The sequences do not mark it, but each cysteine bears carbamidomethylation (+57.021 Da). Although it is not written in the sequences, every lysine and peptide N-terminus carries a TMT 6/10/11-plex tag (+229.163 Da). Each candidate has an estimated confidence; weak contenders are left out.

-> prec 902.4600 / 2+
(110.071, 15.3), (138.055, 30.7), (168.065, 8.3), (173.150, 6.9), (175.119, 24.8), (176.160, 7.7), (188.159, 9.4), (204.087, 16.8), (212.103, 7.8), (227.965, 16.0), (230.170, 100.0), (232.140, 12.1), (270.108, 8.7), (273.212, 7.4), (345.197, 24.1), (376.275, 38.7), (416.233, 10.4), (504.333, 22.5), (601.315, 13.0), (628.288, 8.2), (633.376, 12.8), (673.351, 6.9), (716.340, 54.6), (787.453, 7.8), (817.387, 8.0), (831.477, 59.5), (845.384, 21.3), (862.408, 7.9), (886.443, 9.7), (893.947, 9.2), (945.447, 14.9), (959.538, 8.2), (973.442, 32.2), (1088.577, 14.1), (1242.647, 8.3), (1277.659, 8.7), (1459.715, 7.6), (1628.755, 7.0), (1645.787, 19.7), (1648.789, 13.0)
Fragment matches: 230.170 whole tag; 831.477 y5; 716.340 b5; 376.275 y1; 973.442 b7; 345.197 b1; 504.333 y2; 845.384 b6; 945.447 a7; 1088.577 y7; 601.315 b4; 633.376 y3; 416.233 b2; 893.947 precursor-NH3++; 959.538 y6; 817.387 a6; 1459.715 y11
Peptide matches: {"DAGQDEQPTEQK": "99%"}
PTMs: only the fixed ones
Calculated mass: 1802.9052 Da
Precursor error: +0.1 ppm
Bonds covered: 9 of 11
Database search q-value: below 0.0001
Observed mass: 1802.905 Da

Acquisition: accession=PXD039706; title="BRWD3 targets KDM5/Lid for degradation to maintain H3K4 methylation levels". The origin of the sample is Drosophila melanogaster. Conditions of this sample: material: embryos; time: 18-24 h after egg laying; extract: anti-HA immunoprecipitation; mixed conditions: BRWD3-HA IP and Oregon-R control IP, 3 replicates each. The protease here was trypsin. Fragmentation was carried out by HCD, with Orbitrap Fusion as the instrument.